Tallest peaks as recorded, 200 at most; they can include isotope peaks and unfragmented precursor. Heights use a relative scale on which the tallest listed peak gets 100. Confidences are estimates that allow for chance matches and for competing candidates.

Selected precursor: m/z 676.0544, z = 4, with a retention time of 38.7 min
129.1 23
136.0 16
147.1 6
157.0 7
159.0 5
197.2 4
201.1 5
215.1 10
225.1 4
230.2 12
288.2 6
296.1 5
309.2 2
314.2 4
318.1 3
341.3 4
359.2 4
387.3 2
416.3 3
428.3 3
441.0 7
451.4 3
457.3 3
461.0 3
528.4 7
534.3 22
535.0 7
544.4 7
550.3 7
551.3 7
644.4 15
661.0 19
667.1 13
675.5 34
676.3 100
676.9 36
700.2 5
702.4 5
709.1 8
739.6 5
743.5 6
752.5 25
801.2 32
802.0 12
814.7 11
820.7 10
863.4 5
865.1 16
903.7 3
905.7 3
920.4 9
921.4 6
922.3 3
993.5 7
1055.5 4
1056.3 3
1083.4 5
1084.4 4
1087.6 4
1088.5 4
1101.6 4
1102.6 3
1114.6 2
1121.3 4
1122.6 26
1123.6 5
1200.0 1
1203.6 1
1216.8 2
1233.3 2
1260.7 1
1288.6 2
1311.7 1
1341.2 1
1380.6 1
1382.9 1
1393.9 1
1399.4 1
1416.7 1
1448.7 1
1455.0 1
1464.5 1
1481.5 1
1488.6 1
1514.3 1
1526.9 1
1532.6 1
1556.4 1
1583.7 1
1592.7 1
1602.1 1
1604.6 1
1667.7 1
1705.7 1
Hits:
  ELEEEHNGYPSEAEADQALRDGNK | 99%
Modifications: none
Theoretical neutral mass: 2700.1899 Da
Precursor error: -0.5 ppm
Explained intensity: 37%
Cleavages seen: 13 of 23
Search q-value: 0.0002
Source protein: phosphatidylinositol-3,5-bisphosphate 3-phosphatase (Mtmr1, F6T9H9)
Residues: 82-105
Species: Mus musculus
Order not fixed by the main ion series: E1-L2, E3-N7, G8-Y9, A15-D16, L19-D21, G22-N23
Peak labels: 147.1: y1 | 318.1: y3 | 702.4: y6 | 387.3: y7^2 | 451.4: y8^2 | 1087.6: y10 | 544.4: y10^2 | 1216.8: y11 | 644.4: y12^2 | 1416.7: y13 | 709.1: y13^2 | 752.5: y14^2 | 801.2: y15^2 | 534.3: y15^3 | 820.7: y22^3 | 441.0: b7^2 | 551.3: b9^2 | 129.1: y1-H2O | 416.3: y4-NH3 | 225.1: b2-H2O | 863.4: b7-H2O | 920.4: b8-H2O | 1083.4: b9-H2O | 215.1: a2 | 814.7: b22^3 or y22-H2O^3 | 136.0: imm. Y

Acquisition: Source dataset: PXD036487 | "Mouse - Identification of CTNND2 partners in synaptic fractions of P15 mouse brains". The sample under study is from Mus musculus. The sample: strain: Swiss; material: brain synaptic membrane fraction; time: postnatal day 15. Protease used: trypsin. Mass spectrometer: Orbitrap Fusion. Fragmentation method: HCD. Fragment tolerance: 0.5 m/z.